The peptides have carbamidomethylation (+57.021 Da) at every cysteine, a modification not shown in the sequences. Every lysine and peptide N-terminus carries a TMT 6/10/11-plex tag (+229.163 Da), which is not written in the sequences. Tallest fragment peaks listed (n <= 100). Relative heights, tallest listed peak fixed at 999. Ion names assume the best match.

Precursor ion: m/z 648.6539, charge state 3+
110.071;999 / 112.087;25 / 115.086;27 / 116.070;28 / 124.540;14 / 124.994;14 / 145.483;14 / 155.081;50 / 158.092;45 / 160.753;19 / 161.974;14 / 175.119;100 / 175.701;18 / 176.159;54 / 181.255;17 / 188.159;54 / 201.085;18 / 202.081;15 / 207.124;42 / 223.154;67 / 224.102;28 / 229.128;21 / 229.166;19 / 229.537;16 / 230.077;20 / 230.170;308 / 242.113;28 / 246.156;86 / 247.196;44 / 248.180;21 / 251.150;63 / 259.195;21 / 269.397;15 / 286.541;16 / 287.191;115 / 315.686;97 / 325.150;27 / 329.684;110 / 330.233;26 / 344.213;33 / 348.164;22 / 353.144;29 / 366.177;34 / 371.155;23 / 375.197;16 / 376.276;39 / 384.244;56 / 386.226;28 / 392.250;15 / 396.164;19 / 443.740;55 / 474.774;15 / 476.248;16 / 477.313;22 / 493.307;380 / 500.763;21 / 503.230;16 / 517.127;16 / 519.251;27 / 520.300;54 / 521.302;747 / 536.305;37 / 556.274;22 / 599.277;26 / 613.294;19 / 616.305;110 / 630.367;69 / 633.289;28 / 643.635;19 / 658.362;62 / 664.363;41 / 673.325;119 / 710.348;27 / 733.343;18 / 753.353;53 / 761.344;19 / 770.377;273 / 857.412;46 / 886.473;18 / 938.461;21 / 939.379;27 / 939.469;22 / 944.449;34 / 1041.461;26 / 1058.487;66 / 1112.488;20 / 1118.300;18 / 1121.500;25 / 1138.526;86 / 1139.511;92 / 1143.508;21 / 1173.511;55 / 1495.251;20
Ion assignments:
175.119: y1 +R
246.156: y2 +A
375.197: y3 +E
519.251: y5 +GS
616.305: y6 +P
673.325: y7 +G
770.377: y8 +P
857.412: y9 +S
944.449: y10 +S
1058.487: y11 +N
1173.511: y12 +D
287.191: b1 +G
384.244: b2 +P
521.302: b3 +H
658.362: b4 +H
329.684: b4++
386.226: b5++ +L
886.473: b6 +D
443.740: b6++
500.763: b7++ +N
158.092: y1-NH3
229.128: y2-NH3
599.277: y6-NH3
753.353: y8-NH3
1041.461: y11-NH3
259.195: a1
493.307: a3
630.367: a4
155.081: PG internal
201.085: EA internal
202.081: NS internal
223.154: HL-CO internal
224.102: SPG-H2O internal
230.077: DN internal
242.113: SPG internal
251.150: HL internal
366.177: HLD internal
371.155: PGSE internal
110.071: immonium H
112.087: immonium R-NH3
230.170: cleaved tag
Hits:
* GPHHLDNSSPGPGSEAR 0.99
PTMs: only the fixed ones; Monoisotopic mass: 1942.9448 Da; Precursor mass error: -2.6 ppm; Explained intensity: 75%; Bonds covered: 15 of 16; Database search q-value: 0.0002; Observed mass: 1942.940 Da; Order not fixed by the main ion series: G13-S14

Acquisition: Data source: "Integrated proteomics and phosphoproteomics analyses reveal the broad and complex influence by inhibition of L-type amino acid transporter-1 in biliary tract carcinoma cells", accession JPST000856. Sample species: Homo sapiens. The sample: strain: KKU-213; material: biliary tract cancer cells; extract: whole proteome. The enzyme used for digestion was trypsin. Spectra were acquired on Q Exactive.